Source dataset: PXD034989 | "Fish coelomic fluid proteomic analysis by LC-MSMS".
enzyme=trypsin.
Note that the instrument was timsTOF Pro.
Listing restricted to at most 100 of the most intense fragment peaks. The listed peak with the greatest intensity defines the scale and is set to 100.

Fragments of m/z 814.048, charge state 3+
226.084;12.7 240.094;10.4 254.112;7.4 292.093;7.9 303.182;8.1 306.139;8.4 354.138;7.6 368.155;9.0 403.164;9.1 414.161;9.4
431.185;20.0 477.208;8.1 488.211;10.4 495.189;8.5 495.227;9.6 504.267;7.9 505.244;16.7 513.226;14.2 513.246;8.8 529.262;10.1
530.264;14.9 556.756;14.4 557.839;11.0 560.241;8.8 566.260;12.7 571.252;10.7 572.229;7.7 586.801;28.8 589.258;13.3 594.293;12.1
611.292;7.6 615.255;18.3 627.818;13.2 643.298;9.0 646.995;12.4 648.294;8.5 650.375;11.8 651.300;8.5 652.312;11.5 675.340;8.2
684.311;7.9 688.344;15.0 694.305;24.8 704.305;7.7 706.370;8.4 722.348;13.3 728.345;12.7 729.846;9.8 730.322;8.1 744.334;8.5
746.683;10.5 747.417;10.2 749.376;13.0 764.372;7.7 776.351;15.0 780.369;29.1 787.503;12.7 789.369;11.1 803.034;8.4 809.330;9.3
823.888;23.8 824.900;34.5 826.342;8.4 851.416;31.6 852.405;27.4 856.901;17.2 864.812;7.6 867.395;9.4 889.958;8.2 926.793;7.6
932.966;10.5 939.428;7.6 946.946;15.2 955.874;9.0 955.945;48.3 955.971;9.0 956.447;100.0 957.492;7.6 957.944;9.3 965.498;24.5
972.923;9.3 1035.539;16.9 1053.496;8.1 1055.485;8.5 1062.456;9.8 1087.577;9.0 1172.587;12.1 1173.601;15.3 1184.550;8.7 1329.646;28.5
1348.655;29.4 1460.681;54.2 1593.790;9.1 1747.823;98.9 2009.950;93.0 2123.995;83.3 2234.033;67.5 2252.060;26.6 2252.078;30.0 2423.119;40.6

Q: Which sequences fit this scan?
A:
  TSQNVYTWSSNHALAWYQQR (prob. 99%)

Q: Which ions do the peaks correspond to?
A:
- 303.182: y2
- 414.161: b4-NH3
- 431.185: b4
- 513.226: b5-NH3
- 530.264: b5
- 586.801: y9^2
- 594.293: y4
- 694.305: b12-H2O^2
- 722.348: y12-NH3^2
- 730.322: b13-NH3^2
- 776.351: b7-H2O
- 780.369: y5
- 823.888: y13^2
- 851.416: y6
- 946.946: y15-H2O^2
- 955.945: y15^2
- 956.447: y15^2+i
- 1035.539: y8
- 1053.496: y17-H2O^2
- 1172.587: y9
- 1460.681: y12
- 1747.823: y14
- 2009.950: b17
- 2123.995: y17
- 2234.033: y18-H2O
- 2252.060: y18

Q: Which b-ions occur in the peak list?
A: b4, b5 and b17.

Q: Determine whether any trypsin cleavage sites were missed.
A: None.

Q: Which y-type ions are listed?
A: y2, y4, y5, y6, y8, y9, y12, y13, y14, y15, y17 and y18.